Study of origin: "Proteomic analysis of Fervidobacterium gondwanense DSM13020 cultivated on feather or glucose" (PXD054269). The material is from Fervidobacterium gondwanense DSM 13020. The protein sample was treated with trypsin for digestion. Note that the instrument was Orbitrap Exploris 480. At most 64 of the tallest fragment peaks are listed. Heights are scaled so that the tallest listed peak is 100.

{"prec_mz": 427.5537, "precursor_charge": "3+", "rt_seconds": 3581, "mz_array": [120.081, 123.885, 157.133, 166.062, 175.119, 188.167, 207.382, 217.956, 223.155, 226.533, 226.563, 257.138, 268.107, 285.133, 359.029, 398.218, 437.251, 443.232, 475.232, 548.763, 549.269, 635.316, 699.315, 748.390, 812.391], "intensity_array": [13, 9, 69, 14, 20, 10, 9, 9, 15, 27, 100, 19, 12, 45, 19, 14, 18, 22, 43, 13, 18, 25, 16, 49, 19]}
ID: ALFHIM(ox)DYVR, 99%
Mods: oxidation on M6
Chemical formula: C59H89N15O15S
Theoretical neutral mass: 1279.6383 Da
Bonds covered: 6 of 9
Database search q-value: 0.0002
Ions assigned: y1 = 175.12, y3 = 437.25, y5 = 699.32, y6 = 812.39, y7^2 = 475.23, y8^2 = 548.76, y5-CH4SO = 635.32, y7-CH4SO^2 = 443.23, a2 = 157.13, internal LFH = 398.22, F immonium = 120.08